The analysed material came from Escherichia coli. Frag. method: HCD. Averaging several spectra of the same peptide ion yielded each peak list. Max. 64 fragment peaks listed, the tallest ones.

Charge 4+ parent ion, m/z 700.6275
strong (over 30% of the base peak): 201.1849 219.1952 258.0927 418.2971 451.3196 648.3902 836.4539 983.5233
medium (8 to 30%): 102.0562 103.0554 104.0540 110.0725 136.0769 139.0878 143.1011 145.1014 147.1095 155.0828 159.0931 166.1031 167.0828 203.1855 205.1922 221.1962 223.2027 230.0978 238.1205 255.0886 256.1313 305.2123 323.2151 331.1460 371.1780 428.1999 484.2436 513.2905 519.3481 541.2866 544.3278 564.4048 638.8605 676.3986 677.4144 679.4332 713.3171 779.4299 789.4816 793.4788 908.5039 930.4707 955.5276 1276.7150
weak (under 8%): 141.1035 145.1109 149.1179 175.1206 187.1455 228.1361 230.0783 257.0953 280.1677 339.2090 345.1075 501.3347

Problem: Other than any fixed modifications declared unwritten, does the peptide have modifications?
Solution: Yes, specifically an iTRAQ 8-plex tag on the N-terminus, carbamidomethylation on C8 and an iTRAQ 8-plex tag on K20.

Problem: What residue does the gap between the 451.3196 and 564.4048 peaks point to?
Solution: Gap of 113.0852 observed, consistent with residue mass 113.0841 for leucine or isoleucine (L/I).

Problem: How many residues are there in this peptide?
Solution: A total of 20 residues.

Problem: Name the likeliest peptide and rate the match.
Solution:
* (itraq8)-LTEMGFPC(cam)IGLPGTIDNDIK(itraq8), probability 99%

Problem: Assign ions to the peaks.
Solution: {"451.3196": "y_1", "836.4539": "b_5", "983.5233": "b_6", "648.3902": "b_3", "418.2971": "b_1", "564.4048": "y_2", "428.1999": "PC(cam)IG internal", "104.0540": "immonium M", "256.1313": "PGT internal", "955.5276": "a_6", "238.1205": "PGT-H2O internal", "305.2123": "intact tag", "779.4299": "b_4", "541.2866": "PC(cam)IGL internal", "484.2436": "PGTID internal", "908.5039": "y_5", "102.0562": "immonium E", "371.1780": "PC(cam)I internal", "679.4332": "y_3", "638.8605": "y_9^2", "793.4788": "y_4", "1276.7150": "y_9", "519.3481": "b_2", "331.1460": "C(cam)IG internal", "345.1075": "DND internal", "501.3347": "b_2-H2O"}

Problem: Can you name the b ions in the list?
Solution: b1, b2, b3, b4, b5 and b6.

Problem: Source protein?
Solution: ATP-dependent 6-phosphofructokinase isozyme 1 (pfkA, P0A796), residues 113 to 132.

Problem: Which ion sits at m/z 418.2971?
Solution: That peak, m/z 418.2971, is b_1: the first residue (L), charge 1+.